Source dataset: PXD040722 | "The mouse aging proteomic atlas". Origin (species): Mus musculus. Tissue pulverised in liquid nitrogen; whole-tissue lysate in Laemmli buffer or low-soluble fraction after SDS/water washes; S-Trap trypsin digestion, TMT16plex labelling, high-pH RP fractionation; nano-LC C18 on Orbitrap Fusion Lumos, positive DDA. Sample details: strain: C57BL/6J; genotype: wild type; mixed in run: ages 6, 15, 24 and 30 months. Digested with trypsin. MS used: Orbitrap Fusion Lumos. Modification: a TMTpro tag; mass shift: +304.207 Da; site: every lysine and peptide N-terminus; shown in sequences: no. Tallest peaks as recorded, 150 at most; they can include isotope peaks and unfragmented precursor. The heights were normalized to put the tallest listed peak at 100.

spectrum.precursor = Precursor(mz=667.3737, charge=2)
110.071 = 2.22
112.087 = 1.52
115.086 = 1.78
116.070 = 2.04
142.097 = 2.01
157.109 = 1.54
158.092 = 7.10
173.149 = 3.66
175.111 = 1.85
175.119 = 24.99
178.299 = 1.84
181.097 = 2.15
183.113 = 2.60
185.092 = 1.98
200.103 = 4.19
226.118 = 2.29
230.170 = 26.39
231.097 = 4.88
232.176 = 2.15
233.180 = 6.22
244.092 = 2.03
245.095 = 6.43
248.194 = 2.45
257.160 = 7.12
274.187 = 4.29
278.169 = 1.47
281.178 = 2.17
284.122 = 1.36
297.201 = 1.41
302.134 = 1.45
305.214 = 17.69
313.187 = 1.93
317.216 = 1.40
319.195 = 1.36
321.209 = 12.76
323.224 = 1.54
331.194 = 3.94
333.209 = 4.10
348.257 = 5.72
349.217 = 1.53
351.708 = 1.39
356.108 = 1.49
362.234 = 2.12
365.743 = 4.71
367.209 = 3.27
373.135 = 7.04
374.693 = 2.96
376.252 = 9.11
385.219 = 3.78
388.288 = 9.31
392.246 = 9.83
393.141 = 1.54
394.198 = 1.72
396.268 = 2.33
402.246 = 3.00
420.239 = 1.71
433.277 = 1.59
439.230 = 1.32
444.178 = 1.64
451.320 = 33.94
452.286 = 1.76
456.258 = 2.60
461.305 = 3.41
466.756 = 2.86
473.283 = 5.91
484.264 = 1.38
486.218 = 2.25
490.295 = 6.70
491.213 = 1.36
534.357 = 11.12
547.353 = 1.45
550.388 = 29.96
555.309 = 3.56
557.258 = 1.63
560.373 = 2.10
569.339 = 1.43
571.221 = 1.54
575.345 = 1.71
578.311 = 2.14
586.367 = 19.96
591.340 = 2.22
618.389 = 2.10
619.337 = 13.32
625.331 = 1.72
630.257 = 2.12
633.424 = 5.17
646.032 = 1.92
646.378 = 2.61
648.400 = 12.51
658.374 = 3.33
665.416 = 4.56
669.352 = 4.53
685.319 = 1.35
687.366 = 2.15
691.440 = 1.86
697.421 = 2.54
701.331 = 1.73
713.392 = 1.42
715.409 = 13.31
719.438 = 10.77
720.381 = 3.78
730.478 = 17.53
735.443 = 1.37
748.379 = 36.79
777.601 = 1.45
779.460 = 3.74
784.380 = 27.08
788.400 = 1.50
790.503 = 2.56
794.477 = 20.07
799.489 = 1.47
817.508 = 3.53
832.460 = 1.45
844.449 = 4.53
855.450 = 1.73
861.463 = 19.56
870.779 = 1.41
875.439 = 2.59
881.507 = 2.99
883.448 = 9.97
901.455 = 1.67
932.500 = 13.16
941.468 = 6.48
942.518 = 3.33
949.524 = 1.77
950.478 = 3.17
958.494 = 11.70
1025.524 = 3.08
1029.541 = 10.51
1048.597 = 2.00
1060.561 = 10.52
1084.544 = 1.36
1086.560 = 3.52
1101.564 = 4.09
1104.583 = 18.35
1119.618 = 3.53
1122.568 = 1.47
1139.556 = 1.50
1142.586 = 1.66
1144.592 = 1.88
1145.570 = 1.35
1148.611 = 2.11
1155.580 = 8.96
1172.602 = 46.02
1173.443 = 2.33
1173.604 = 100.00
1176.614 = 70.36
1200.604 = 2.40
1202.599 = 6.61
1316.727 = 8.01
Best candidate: ANEEIAQVR, confident, 99%
Share of listed intensity explained: 27% | Cleavages seen: 8 of 8 | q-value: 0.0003 | Protein: Transforming acidic coiled-coil-containing protein 1 (Tacc1, Q6Y685) | Residues: 713-721
Peak assignments: y1 = 175.119 | y2 = 274.187 | y3 = 402.246 | y4 = 473.283 | y5 = 586.367 | y6 = 715.409 | y7 = 844.449 | y8 = 958.494 | b1 = 376.252 | b2 = 490.295 | b3 = 619.337 | b4 = 748.379 | b5 = 861.463 | b6 = 932.500 | b7 = 1060.561 | y1-H2O = 157.109 | y1-NH3 = 158.092 | y2-NH3 = 257.160 | y3-NH3 = 385.219 | y4-NH3 = 456.258 | y5-NH3 = 569.339 | y8-NH3 = 941.468 | a1 = 348.257 | a3 = 591.340 | a4 = 720.381 | p-H2O(2+) = 658.374 | int(IAQ) = 313.187 | int(NEE) = 373.135 | int(NEEI) = 486.218 | imm(R-NH3) = 112.087 | whole tag = 305.214